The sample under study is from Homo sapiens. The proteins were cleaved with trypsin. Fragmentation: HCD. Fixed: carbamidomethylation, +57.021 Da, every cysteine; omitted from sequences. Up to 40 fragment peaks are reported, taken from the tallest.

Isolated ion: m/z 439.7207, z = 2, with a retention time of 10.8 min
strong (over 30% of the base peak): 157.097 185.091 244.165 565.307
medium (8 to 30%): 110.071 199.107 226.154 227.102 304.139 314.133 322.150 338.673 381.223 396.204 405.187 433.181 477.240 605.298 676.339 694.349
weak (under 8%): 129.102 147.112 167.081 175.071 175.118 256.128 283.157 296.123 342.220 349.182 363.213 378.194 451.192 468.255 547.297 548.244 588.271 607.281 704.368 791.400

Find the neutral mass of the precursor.
The neutral mass is 877.427 Da, from (m/z − 1.00728) × 2.

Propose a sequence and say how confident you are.
SPEPSHPK
Match probability: 99%

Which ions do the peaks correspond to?
147.11 y1, 244.17 y2, 381.22 y3, 468.26 y4, 565.31 y5, 283.16 y5^2, 694.35 y6, 791.40 y7, 396.20 y7^2, 185.09 b2, 314.13 b3, 129.10 y1-H2O, 226.15 y2-H2O, 363.21 y3-H2O, 547.30 y5-H2O, 676.34 y6-H2O, 338.67 y6-H2O^2, 167.08 b2-H2O, 296.12 b3-H2O, 157.10 a2, 199.11 int PE-CO, 227.10 int PE, 304.14 int PSH-H2O, 322.15 int PSH, 451.19 int EPSH, 548.24 int PEPSH, 110.07 Imm-H